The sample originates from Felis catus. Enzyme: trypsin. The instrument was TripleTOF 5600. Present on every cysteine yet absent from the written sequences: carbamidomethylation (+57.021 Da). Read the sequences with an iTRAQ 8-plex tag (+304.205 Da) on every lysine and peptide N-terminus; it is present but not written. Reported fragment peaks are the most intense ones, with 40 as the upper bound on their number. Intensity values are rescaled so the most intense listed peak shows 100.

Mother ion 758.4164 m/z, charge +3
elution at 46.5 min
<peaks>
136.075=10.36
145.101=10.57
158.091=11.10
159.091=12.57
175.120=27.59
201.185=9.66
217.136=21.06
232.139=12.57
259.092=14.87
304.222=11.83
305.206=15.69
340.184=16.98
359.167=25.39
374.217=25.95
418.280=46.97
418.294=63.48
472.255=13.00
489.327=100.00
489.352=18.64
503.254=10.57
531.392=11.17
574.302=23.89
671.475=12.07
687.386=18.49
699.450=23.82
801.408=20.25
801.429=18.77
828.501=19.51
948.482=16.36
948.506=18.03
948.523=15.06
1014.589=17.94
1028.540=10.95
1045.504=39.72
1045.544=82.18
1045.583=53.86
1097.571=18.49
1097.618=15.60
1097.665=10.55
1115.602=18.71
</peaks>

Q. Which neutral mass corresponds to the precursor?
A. The calculation (m/z − 1.00728) × 3 returns 2272.227 Da.

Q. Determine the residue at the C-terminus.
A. R (arginine).

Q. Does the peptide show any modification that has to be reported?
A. No, none.

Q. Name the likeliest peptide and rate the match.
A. IAPLEEGTLPFNLAEAQR
Confidence: 99%
Alternative assignments: none

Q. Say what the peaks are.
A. y1-NH3 at 158.091, y1 at 175.120, int(EE) at 259.092, y3 at 374.217, b1 at 418.294, int(LPFN) at 472.255, b2 at 489.327, y4 at 503.254, y5 at 574.302, y6 at 687.386, y7 at 801.429, b5 at 828.501, y8 at 948.482, b7 at 1014.589, y9 at 1045.544, b8-H2O at 1097.618